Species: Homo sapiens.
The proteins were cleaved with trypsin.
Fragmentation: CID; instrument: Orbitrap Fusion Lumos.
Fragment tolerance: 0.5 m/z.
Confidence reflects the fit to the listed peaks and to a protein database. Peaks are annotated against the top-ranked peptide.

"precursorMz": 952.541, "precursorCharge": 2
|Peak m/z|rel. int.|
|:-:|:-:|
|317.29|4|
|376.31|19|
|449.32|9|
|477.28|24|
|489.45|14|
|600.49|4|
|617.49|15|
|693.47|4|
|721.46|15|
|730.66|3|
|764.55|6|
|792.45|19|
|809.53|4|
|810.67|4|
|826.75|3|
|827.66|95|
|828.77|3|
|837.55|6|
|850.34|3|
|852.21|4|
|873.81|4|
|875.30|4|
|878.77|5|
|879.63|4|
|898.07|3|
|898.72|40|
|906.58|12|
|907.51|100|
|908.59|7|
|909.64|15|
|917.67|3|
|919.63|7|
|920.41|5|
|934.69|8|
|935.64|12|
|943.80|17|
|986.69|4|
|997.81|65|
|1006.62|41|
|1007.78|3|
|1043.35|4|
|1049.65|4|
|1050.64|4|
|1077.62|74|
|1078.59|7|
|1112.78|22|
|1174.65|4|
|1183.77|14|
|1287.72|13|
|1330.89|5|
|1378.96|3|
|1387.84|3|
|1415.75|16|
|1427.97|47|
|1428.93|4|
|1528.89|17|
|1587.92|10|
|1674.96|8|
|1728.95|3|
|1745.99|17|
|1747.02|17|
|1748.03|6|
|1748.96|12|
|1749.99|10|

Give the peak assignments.
376.31 y1, 489.45 y2, 617.49 y3, 730.66 y4, 827.66 y5, 898.72 y6, 997.81 y7, 1112.78 y8, 1183.77 y9, 1330.89 y10, 1427.97 y11, 1587.92 y12, 317.29 b1, 477.28 b2, 721.46 b4, 792.45 b5, 907.51 b6, 1006.62 b7, 1077.62 b8, 1174.65 b9, 1287.72 b10, 1415.75 b11, 1528.89 b12, 600.49 y3-NH3, 809.53 y5-H2O, 810.67 y5-NH3, 449.32 a2, 693.47 a4, 764.55 a5, 1049.65 a8, 1387.84 a11, 943.80 precursor-H2O 2+, 828.77 y5 isotope, 908.59 b6 isotope, 1007.78 b7 isotope, 1078.59 b8 isotope, 1428.93 y11 isotope

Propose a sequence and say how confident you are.
(tmt)-SC(cam)PFADVAPLQLK(tmt)
Chance of being right: 99%

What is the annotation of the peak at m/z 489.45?
The peak at m/z 489.45 is the ion y2, which here means the last 2 residues (LK), charge 1+.

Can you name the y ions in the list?
y1, y2, y3, y4, y5, y6, y7, y8, y9, y10, y11 and y12.

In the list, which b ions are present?
b1, b2, b4, b5, b6, b7, b8, b9, b10, b11 and b12.

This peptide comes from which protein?
Apoptosis regulatory protein Siva (SIVA1, O15304), residues 5 to 17.